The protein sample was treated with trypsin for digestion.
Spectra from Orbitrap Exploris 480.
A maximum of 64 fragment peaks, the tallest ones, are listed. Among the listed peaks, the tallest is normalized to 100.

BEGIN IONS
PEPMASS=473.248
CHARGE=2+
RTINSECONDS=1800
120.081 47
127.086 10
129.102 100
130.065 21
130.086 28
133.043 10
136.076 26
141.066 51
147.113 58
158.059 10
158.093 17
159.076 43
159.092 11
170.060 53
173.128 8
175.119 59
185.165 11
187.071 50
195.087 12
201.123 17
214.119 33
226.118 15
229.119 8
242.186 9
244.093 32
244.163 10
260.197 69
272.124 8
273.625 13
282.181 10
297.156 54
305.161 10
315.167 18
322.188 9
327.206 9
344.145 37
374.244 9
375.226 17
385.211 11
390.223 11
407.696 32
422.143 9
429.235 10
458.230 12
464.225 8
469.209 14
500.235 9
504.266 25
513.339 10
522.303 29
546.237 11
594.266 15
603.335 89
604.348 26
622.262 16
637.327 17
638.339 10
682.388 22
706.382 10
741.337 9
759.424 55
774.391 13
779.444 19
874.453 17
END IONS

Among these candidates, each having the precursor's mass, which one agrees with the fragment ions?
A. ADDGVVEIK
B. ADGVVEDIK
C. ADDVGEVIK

Option B. Counting the matched b and y ions gives 5 for A, 9 for B and 5 for C.

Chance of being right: 99%
Interpreted peaks: y1 at 147.113; y2 at 260.197; y3 at 375.226; y4 at 504.266; y5 at 603.335; y7 at 759.424; y8 at 874.453; b2 at 187.071; b3 at 244.093; y1-H2O at 129.102; y1-NH3 at 130.086; y2-H2O at 242.186; a2 at 159.076; int(DGV) at 272.124; int(VED) at 344.145; int(GVVE) at 385.211